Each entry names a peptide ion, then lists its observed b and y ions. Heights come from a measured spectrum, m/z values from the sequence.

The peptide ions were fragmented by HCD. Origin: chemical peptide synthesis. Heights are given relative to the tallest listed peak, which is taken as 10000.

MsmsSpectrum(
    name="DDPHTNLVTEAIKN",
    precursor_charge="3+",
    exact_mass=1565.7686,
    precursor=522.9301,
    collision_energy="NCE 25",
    masses=[133.061, 231.061, 261.156, 338.187, 340.635, 374.240, 387.721, 397.177, 445.277, 446.712, 465.173, 497.235, 574.320, 597.275, 668.865, 675.367, 680.263, 717.865, 774.436, 793.348, 892.416, 993.464],
    heights=[1593, 517, 1672, 2554, 127, 972, 168, 2086, 2239, 1019, 169, 879, 2054, 253, 1202, 10000, 889, 547, 658, 6602, 1564, 252],
    ion=["y1", "b2", "y2", "y6++", "b6++", "y3", "y7++", "b7++", "y4", "b8++", "b4", "b9++", "y5", "b11++", "y12++", "y6", "b6", "b13++", "y7", "b7", "b8", "b9"]
)

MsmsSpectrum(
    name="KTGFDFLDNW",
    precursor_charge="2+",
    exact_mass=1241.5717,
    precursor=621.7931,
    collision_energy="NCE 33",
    masses=[205.097, 230.150, 275.137, 287.171, 319.140, 348.671, 405.213, 434.167, 434.240, 462.727, 519.748, 547.251, 549.267, 694.320, 696.335, 809.419, 924.446, 1038.489],
    heights=[10000, 1246, 47, 385, 3691, 130, 233, 419, 1497, 202, 64, 190, 4055, 60, 5000, 3064, 3831, 2405],
    ion=["y1", "b2", "b5++", "b3", "y2", "b6++", "b7++", "y3", "b4", "b8++", "b9++", "y4", "b5", "y5", "b6", "b7", "b8", "b9"]
)

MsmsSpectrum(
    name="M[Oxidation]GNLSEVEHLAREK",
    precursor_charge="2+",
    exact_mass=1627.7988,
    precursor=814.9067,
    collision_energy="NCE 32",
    masses=[147.113, 205.064, 319.107, 432.191, 432.257, 503.294, 616.378, 655.857, 712.878, 741.854, 753.437, 882.479, 981.548, 1013.436, 1110.590, 1126.520, 1197.622, 1310.706],
    heights=[2217, 5259, 5435, 2479, 1801, 3027, 2275, 1693, 1707, 1970, 5747, 4656, 3701, 1007, 3960, 1221, 10000, 2893],
    ion=["y1", "b2", "b3", "b4", "y3", "y4", "y5", "y11++", "y12++", "b13++", "y6", "y7", "y8", "b9", "y9", "b10", "y10", "y11"]
)

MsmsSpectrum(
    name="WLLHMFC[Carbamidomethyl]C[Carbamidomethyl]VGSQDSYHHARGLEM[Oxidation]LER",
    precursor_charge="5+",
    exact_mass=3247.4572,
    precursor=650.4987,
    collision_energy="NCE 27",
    masses=[175.119, 300.171, 414.715, 455.567, 494.730, 510.269, 538.932, 545.787, 574.746, 577.274, 619.960, 648.971, 667.978, 681.354, 682.846, 701.001, 754.344, 764.378, 807.688, 807.894, 828.423, 856.711, 863.429, 865.407, 929.437, 972.953, 988.453, 1001.463, 1148.484],
    heights=[606, 422, 253, 181, 493, 154, 532, 312, 570, 462, 532, 1340, 10000, 336, 586, 2467, 1455, 389, 407, 457, 1121, 221, 451, 853, 327, 287, 296, 576, 348],
    ion=["y1", "b2", "b6++", "y11+++", "b7++", "y8++", "y13+++", "y9++", "b8++", "y14+++", "y15+++", "y16+++", "y17+++", "b5", "y11++", "y18+++", "y19+++", "y12++", "y20+++", "y13++", "b6", "y21+++", "y7", "y14++", "y15++", "y16++", "b7", "y17++", "b8"]
)

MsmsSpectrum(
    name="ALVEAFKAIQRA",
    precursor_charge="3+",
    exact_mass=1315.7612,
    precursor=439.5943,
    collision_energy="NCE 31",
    masses=[185.128, 246.156, 284.197, 343.719, 374.215, 413.239, 417.253, 452.772, 487.299, 517.293, 558.336, 566.827, 623.369, 686.431, 759.440, 833.499, 904.536, 1033.579],
    heights=[3569, 352, 234, 1810, 1467, 170, 2157, 3435, 3630, 5625, 10000, 7397, 843, 5225, 170, 2856, 3066, 930],
    ion=["b2", "y2", "b3", "y6++", "y3", "b4", "y7++", "y8++", "y4", "y9++", "y5", "y10++", "y11++", "y6", "b7", "y7", "y8", "y9"]
)

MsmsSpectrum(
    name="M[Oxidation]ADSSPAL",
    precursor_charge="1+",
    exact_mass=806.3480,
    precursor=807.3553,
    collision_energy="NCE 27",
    masses=[203.139, 219.080, 300.192, 334.107, 387.224, 421.139, 474.256, 508.171, 589.283, 605.224, 660.320, 676.261],
    heights=[290, 3884, 10000, 5571, 2161, 1465, 258, 3616, 168, 268, 77, 1139],
    ion=["y2", "b2", "y3", "b3", "y4", "b4", "y5", "b5", "y6", "b6", "y7", "b7"]
)

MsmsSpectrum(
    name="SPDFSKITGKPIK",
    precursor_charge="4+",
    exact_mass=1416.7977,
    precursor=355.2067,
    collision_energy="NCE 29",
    masses=[147.113, 179.128, 185.092, 215.143, 252.837, 260.197, 271.687, 300.119, 322.211, 324.546, 357.250, 373.569, 378.753, 411.912, 442.800, 444.262, 447.187, 485.345, 486.316, 534.219, 542.366, 559.850, 617.364, 643.414, 662.314, 756.498, 884.593, 971.625],
    heights=[8110, 4736, 3430, 564, 290, 2332, 590, 1807, 4153, 180, 10000, 1411, 1328, 2450, 1311, 6885, 2190, 499, 3330, 285, 3193, 2725, 3955, 6514, 352, 2244, 236, 277],
    ion=["y1", "y3++", "b2", "y6+++", "y7+++", "y2", "y5++", "b3", "y6++", "y9+++", "y3", "y10+++", "y7++", "y11+++", "y8++", "y12+++", "b4", "y4", "y9++", "b5", "y5", "y10++", "y11++", "y6", "b6", "y7", "y8", "y9"]
)

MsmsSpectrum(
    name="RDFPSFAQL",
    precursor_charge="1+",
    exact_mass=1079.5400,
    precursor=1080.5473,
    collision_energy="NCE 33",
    masses=[260.160, 272.135, 331.198, 419.204, 516.257, 603.289, 662.351, 750.357, 809.419, 821.394, 949.453],
    heights=[876, 10000, 200, 3542, 336, 944, 2922, 1129, 2108, 3025, 3804],
    ion=["y2", "b2", "y3", "b3", "b4", "b5", "y6", "b6", "y7", "b7", "b8"]
)

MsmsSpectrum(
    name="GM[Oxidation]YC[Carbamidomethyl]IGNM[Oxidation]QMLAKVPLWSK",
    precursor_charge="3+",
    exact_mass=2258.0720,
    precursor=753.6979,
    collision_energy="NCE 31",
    masses=[147.113, 205.064, 234.145, 368.127, 420.224, 528.158, 533.308, 630.361, 724.394, 729.429, 781.415, 809.926, 857.524, 866.468, 928.561, 946.483, 1028.015, 1041.646, 1172.686],
    heights=[1993, 9033, 3364, 2487, 3772, 1124, 334, 10000, 1042, 2396, 1302, 8989, 1960, 5210, 2896, 3323, 3127, 2156, 1243],
    ion=["y1", "b2", "y2", "b3", "y3", "b4", "y4", "y5", "y12++", "y6", "y13++", "y14++", "y7", "y15++", "y8", "y16++", "y17++", "y9", "y10"]
)

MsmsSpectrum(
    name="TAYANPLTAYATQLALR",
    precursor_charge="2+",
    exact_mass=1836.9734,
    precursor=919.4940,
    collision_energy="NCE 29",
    masses=[173.092, 175.119, 288.203, 336.155, 359.240, 407.193, 521.235, 618.288, 659.380, 701.430, 772.468, 935.531, 1006.568, 1107.616, 1220.700, 1317.753, 1431.795],
    heights=[1105, 1699, 509, 3535, 1010, 1711, 1521, 612, 1282, 863, 2452, 4407, 4683, 3457, 1405, 10000, 2167],
    ion=["b2", "y1", "y2", "b3", "y3", "b4", "b5", "b6", "y12++", "y6", "y7", "y8", "y9", "y10", "y11", "y12", "y13"]
)

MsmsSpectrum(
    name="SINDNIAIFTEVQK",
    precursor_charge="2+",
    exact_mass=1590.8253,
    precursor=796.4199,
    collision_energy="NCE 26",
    masses=[147.113, 201.123, 604.330, 657.320, 728.357, 751.398, 864.483, 935.520, 1048.604, 1162.647, 1218.600, 1277.674, 1391.717],
    heights=[1273, 2205, 1454, 2729, 991, 5596, 2294, 10000, 1004, 1381, 1010, 1674, 2676],
    ion=["y1", "b2", "y5", "b6", "b7", "y6", "y7", "y8", "y9", "y10", "b11", "y11", "y12"]
)

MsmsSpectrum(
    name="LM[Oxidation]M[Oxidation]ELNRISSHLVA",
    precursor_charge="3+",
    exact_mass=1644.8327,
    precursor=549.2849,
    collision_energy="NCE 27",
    masses=[189.123, 261.127, 460.720, 517.262, 526.298, 555.325, 604.294, 613.330, 619.846, 672.824, 693.364, 729.366, 766.882, 1207.581],
    heights=[2686, 1641, 433, 278, 307, 375, 268, 233, 1024, 10000, 4861, 3101, 2225, 477],
    ion=["y2", "b2", "b7++", "b8++", "y5", "y10++", "b10++", "y6", "y11++", "b11++", "y12++", "b12++", "y13++", "b10"]
)

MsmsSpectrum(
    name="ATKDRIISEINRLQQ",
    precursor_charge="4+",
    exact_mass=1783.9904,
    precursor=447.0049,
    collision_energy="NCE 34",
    masses=[147.076, 173.092, 275.135, 286.661, 343.203, 399.745, 416.214, 443.261, 457.269, 466.600, 504.295, 507.783, 544.320, 546.981, 572.315, 621.346, 658.363, 685.399, 699.397, 755.939, 798.483, 885.515, 1014.558],
    heights=[10000, 4404, 450, 3674, 3423, 2959, 498, 4749, 1562, 7759, 1136, 5605, 1566, 1036, 2515, 621, 4458, 5093, 3018, 1012, 2263, 915, 2671],
    ion=["y1", "b2", "y2", "b5++", "b6++", "b7++", "b4", "b8++", "y11+++", "b12+++", "b13+++", "b9++", "y4", "b14+++", "b5", "b11++", "y5", "b6", "b12++", "b13++", "b7", "b8", "b9"]
)

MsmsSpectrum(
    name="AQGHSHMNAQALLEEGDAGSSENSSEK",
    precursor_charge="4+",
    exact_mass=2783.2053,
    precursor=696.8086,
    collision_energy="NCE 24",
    masses=[147.113, 200.103, 276.155, 363.187, 378.502, 390.672, 416.196, 432.182, 434.188, 450.219, 453.891, 462.699, 467.701, 496.905, 498.217, 531.730, 539.919, 555.731, 558.927, 564.262, 567.249, 584.242, 597.269, 620.948, 623.791, 639.955, 648.763, 680.333, 693.305, 713.284, 744.854, 749.315, 780.337, 809.376, 837.886, 863.358, 867.369, 895.400, 924.391, 930.918, 934.395, 959.429, 995.428, 1002.945, 1062.453, 1110.455, 1133.490, 1167.476, 1246.575, 1296.519, 1359.659],
    heights=[456, 294, 184, 480, 112, 444, 162, 283, 689, 703, 230, 555, 438, 1020, 1077, 1780, 734, 194, 485, 1414, 7070, 146, 861, 429, 10000, 237, 341, 8057, 2507, 120, 7090, 142, 4419, 1681, 1152, 251, 3547, 5962, 8887, 1122, 331, 706, 1493, 148, 316, 527, 544, 596, 551, 188, 282],
    ion=["y1", "b2", "y2", "y3", "b11+++", "y7++", "b12+++", "b8++", "y8++", "y4", "b13+++", "y9++", "b9++", "b14+++", "y10++", "b10++", "b15+++", "y11++", "b16+++", "y5", "b11++", "y12++", "b17+++", "b18+++", "b12++", "b19+++", "y13++", "b13++", "y6", "y14++", "b14++", "b7", "y7", "b15++", "b16++", "b8", "y8", "b17++", "y9", "b18++", "b9", "b19++", "y10", "b20++", "b10", "y11", "b11", "y12", "b12", "y13", "b13"]
)